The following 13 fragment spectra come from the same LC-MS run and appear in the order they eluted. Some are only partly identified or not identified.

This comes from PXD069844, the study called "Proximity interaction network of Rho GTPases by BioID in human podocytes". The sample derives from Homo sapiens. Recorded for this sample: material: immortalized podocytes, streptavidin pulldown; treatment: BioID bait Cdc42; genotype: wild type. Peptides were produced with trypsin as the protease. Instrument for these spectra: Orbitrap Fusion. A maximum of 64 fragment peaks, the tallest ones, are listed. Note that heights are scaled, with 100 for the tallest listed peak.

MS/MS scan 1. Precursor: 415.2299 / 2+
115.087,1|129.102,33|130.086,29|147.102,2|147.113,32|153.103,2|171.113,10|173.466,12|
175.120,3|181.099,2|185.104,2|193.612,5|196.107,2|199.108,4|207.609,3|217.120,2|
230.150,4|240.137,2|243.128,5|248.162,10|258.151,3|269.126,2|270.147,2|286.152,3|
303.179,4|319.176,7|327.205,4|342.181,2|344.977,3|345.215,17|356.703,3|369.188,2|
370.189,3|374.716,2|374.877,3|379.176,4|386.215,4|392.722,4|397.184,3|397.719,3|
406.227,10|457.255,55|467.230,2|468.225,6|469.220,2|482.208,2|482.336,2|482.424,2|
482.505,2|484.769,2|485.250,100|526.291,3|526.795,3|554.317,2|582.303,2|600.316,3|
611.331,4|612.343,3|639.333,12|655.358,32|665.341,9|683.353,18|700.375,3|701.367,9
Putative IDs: {"(fo)-RTQAPTK": "probable, 85%"}
Mods: formylation on the N-terminus | Formula: C34H60N12O12 | Error: -0.1 ppm | Intensity explained: 76% | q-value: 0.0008
Ion assignments: 485.250 b4, 457.255 a4, 129.102 y1-H2O, 147.113 y1, 655.358 a6, 130.086 y1-NH3, 683.353 b6, 345.215 y3, 171.113 int(PT-CO), 406.227 parent-H2O++, 248.162 y2, 665.341 b6-H2O, 468.225 b4-NH3, 243.128 b4++, 230.150 y2-H2O, 386.215 a3, 199.108 int(PT), 327.205 y3-H2O, 286.152 b2, 397.184 b3-NH3, 185.104 b1, 269.126 b2-NH3, 342.181 b6++, 582.303 b5, 270.147 int(APT), 181.099 int(PT-H2O)

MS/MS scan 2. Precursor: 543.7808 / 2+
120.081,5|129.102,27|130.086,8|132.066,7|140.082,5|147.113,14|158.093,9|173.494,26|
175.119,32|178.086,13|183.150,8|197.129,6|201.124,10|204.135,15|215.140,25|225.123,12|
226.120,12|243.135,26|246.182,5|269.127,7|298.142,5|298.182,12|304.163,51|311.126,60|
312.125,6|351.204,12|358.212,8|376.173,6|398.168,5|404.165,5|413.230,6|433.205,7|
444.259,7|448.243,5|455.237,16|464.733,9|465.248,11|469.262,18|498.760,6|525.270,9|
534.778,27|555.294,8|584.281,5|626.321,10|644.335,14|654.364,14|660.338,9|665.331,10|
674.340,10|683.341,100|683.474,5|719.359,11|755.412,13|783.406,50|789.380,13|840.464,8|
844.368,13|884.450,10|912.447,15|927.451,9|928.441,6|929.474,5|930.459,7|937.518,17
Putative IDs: {"(fo)-LREQVEER": "favoured, 75%"}
Ion assignments: 304.163 y2, 783.406 b6, 175.119 y1, 534.778 parent-H2O++, 912.447 b7, 654.364 b5, 755.412 a6, 789.380 y6, 884.450 a7, 464.733 y7-NH3++, 158.093 y1-NH3, 660.338 y5, 555.294 b4, 433.205 y3, 928.441 y7-NH3

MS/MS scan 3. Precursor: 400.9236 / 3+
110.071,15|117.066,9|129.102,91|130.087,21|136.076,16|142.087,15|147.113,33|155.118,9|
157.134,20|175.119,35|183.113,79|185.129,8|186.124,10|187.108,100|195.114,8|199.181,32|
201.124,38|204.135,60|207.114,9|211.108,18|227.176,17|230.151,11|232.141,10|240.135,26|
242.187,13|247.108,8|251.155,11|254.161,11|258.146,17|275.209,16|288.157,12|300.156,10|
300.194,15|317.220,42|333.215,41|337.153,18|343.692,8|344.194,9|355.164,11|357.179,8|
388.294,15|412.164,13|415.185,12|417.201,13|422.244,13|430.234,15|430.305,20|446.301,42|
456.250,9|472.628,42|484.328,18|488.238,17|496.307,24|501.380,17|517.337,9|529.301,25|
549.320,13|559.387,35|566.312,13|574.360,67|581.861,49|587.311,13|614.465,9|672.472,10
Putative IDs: {"TKEAVLLLK(cm)K": "uncertain, 40%", "TK(cm)EAVLLLKK": "outside chance, 35%"}
Ion assignments (first sequence): 129.102 y1-H2O, 446.301 y3, 333.215 y2, 559.387 y4, 147.113 y1, 529.301 b5, 130.087 y1-NH3, 430.234 b4, 230.151 b2, 672.472 y5

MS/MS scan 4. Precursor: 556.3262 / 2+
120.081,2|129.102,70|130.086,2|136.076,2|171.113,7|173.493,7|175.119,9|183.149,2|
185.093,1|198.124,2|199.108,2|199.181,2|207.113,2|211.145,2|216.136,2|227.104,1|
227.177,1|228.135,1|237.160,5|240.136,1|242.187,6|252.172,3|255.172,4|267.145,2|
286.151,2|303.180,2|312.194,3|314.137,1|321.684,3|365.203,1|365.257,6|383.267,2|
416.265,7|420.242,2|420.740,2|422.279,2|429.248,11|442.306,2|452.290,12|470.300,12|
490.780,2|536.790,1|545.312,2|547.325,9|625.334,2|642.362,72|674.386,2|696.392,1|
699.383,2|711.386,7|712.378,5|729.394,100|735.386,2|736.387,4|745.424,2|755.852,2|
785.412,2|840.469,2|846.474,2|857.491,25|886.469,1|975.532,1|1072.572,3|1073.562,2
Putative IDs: {"(fo)-ILKSPEIQR": "probable, 90%"}
Mods: formylation on the N-terminus | Formula: C49H86N14O15 | Error: -1.7 ppm | Intensity explained: 69% | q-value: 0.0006
Ion assignments: 729.394 y6, 642.362 y5, 857.491 y7, 470.300 b4, 452.290 b4-H2O, 429.248 y7++, 547.325 parent-H2O++, 175.119 y1, 711.386 y6-H2O, 416.265 y3, 365.257 b3-H2O, 242.187 int(LK), 237.160 b2-H2O, 255.172 b2, 321.684 y5++, 545.312 y4, 625.334 y5-NH3, 383.267 b3, 442.306 a4, 198.124 int(KS-H2O), 199.108 int(PE-CO), 216.136 int(KS), 286.151 y2-NH3, 303.180 y2, 420.740 y7-NH3++, 840.469 y7-NH3, 420.242 y7-H2O++, 365.203 y6++, 314.137 int(SPE), 227.104 int(PE), 185.093 int(SP), 227.177 a2, 696.392 b6

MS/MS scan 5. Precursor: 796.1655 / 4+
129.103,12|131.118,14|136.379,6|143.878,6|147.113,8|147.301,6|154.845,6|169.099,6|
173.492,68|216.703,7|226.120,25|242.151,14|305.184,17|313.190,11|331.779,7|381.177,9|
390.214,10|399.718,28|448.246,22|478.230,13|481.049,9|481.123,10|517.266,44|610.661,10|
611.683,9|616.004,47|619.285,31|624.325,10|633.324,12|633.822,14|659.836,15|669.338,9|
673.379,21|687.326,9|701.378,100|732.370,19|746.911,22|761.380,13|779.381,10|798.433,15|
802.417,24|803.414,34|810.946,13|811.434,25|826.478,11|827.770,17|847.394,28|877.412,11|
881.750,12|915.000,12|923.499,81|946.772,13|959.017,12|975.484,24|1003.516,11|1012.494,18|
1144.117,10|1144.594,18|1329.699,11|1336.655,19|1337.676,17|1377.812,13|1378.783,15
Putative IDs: {"TARPFGAPPPADSAPQQN(deam)GQPLRPLVPDASK": "favoured, 80%", "TARPFGAPPPADSAPQQNGQ(deam)PLRPLVPDASK": "outside chance, 5%"}
Ion assignments (first sequence): 701.378 b7, 923.499 y17++, 616.004 y17+++, 517.266 y5, 399.718 b8++, 226.120 int(PQ), 802.417 y15-NH3++, 448.246 b9++, 746.911 y14++, 673.379 a7, 1336.655 b14, 305.184 y3, 827.770 y24+++, 798.433 b8, 659.836 b14-H2O++, 633.822 b13++ iso1, 810.946 y15++, 1377.812 y13, 478.230 int(PPPAD), 915.000 y17-NH3++, 633.324 b13++, 959.017 y18++, 129.103 y1-H2O, 826.478 y8, 624.325 b13-H2O++, 1144.117 y22++, 381.177 int(PPAD), 147.113 y1, 169.099 int(AP)

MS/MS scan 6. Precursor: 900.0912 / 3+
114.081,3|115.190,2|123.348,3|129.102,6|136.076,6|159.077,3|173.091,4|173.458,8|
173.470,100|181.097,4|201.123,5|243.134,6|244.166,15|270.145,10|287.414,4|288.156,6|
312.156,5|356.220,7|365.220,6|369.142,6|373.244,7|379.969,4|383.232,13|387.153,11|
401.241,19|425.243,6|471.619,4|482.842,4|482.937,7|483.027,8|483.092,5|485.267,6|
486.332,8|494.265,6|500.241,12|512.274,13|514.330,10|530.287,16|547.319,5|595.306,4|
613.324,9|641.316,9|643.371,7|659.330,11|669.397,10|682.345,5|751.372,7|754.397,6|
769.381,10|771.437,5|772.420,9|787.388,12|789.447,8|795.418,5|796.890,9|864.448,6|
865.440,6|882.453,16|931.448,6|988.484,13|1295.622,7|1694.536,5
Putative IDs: {"TASISSSPSEGTPTVGSYGC(cm)TPQSLPK as its M+1 isotope": "uncertain, 60%"}
Ion assignments: 244.166 y2, 988.484 y9, 669.397 y6, 796.890 y15++, 931.448 y8, 129.102 y1-H2O, 136.076 imm. Y, 173.091 b2

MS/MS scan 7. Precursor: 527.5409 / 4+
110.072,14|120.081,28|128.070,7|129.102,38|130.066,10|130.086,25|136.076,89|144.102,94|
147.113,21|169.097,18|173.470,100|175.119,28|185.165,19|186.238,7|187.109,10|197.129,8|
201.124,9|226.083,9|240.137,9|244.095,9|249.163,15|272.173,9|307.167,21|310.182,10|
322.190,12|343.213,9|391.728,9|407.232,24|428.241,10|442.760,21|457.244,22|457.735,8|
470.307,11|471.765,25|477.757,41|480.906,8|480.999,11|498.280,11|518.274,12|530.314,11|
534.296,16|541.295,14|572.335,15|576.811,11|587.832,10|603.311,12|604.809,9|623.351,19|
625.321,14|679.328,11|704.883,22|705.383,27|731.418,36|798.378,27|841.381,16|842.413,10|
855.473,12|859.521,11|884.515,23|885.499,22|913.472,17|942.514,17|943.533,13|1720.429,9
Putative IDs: {"K(cm)REEAAAVPAAAPDDLALLK": "uncertain, 40%"}
Ion assignments: 129.102 y1-H2O, 130.086 y1-NH3, 884.515 y8, 457.244 b8++, 147.113 y1, 442.760 y8++, 913.472 b8, 541.295 b10++, 603.311 b12-H2O++, 576.811 b11++, 343.213 b2

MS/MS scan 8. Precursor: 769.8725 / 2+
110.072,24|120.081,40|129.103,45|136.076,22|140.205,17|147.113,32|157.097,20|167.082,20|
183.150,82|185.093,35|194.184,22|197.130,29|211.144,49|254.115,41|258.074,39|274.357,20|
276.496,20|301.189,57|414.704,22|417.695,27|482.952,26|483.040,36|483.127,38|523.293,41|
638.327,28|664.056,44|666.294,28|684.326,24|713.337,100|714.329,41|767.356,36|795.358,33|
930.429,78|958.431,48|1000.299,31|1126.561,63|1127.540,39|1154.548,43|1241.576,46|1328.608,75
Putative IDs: {"LPSS(fo)PVYEDAASFK": "favoured, 65%", "LPS(fo)SPVYEDAASFK": "outside chance, 10%"}
Ion assignments (first sequence): 713.337 y13++, 183.150 a2, 930.429 y8, 1328.608 y12, 1126.561 y10, 211.144 b2, 1241.576 y11, 129.103 y1-H2O, 523.293 y5, 120.081 imm. F, 767.356 y7, 185.093 int(PS), 147.113 y1, 197.130 int(PV), 638.327 y6, 136.076 imm. Y, 157.097 int(PS-CO), 167.082 int(PS-H2O)

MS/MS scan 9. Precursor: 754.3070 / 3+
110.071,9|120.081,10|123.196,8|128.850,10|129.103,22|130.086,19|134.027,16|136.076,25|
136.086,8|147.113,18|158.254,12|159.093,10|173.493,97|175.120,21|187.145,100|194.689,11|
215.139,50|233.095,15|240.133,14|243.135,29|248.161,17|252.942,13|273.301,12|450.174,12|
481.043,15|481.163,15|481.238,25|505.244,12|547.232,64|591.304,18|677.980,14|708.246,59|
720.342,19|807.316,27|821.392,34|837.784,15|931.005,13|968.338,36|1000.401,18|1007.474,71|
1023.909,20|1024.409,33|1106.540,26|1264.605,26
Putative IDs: {"TLTELNKC(cm)C(cm)GLC(cm)VC(cm)PC(cm)NR as its M+1 isotope": "probable, 90%"}
Mods: carboxymethylation on C8, carboxymethylation on C9, carboxymethylation on C12, carboxymethylation on C14 and carboxymethylation on C16 | Formula: C88H146N24O35S5 | Intensity explained: 35% | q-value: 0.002
Ion assignments: 187.145 a2, 547.232 y4, 708.246 y5, 215.139 b2, 968.338 y7, 807.316 y6, 481.238 b8++, 175.120 y1, 450.174 y3

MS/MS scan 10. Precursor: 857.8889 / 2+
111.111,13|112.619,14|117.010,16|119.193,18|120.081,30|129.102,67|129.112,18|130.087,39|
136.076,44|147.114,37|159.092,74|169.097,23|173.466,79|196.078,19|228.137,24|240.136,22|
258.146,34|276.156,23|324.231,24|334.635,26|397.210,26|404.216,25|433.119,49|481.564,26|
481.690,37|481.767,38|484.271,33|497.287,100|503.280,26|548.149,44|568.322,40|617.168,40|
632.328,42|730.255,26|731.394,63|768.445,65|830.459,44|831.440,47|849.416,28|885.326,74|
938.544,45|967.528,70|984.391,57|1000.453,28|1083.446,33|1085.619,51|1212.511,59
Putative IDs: {"(fo)-GC(cm)WDSIHVVEVQEK": "probable, 90%"}
Mods: formylation on the N-terminus and carboxymethylation on C2 | Formula: C74H111N19O26S | Error: -2.1 ppm | Intensity explained: 53% | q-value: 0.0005
Ion assignments: 159.092 imm. W, 885.326 b7, 967.528 y8, 129.102 y1-H2O, 731.394 y6, 1212.511 b10, 984.391 b8, 433.119 b3, 548.149 b4, 830.459 y7, 632.328 y5, 617.168 b5-H2O, 130.087 y1-NH3, 147.114 y1, 258.146 y2-H2O, 484.271 y8++, 1083.446 b9, 730.255 b6-H2O, 503.280 y4, 404.216 y3, 228.137 int(VQ), 276.156 y2

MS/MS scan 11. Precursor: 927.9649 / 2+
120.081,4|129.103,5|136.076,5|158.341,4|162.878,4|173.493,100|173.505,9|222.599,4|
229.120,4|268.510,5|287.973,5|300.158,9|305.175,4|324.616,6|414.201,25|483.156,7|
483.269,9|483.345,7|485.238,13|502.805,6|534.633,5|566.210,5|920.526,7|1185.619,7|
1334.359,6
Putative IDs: {"(fo)-TVAGGAWTYNTTSAVTVK": "uncertain, 40%"}
Ion assignments: 414.201 b5, 485.238 b6, 300.158 b3, 136.076 imm. Y, 129.103 y1-H2O, 229.120 b2

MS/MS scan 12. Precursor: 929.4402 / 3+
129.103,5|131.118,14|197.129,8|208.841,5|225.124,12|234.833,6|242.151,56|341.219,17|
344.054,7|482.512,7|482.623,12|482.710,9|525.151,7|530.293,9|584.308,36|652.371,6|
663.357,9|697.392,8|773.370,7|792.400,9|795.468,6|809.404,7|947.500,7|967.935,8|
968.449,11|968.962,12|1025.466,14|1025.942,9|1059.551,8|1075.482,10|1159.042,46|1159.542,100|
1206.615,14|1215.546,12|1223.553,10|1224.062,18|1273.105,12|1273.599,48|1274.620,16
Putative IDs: {"LQVEPAVDTSGVQC(cm)YGPGIEGQGVFR, carrying a sodium ion in place of a proton (+21.982 Da) at an undetermined site": "uncertain, 40%"}
Ion assignments: 1159.542 y22++ iso1, 242.151 b2, 1159.042 y22++, 1224.062 y23++ iso1, 341.219 b3, 1025.466 y19++, 225.124 b2-NH3, 1273.105 y24++, 1223.553 y23++, 663.357 y6, 530.293 y10++, 792.400 y7, 1059.551 y10

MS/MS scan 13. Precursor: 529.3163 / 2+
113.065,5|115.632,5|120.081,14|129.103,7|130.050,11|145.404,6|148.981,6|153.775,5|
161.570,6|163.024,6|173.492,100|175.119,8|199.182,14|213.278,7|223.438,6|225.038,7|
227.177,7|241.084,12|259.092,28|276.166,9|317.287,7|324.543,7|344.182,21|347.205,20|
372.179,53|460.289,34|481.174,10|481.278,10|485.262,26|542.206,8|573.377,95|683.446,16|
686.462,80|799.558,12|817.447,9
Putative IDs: {"(fo)-TEIIILATR": "probable, 90%"}
Mods: formylation on the N-terminus | Formula: C47H84N12O15 | Error: +0.1 ppm | Intensity explained: 62% | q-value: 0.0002
Ion assignments: 573.377 y5, 686.462 y6, 372.179 b3, 460.289 y4, 259.092 b2, 485.262 b4, 344.182 a3, 347.205 y3, 199.182 int(II-CO), 241.084 b2-H2O, 130.050 b1, 276.166 y2, 175.119 y1, 227.177 int(II)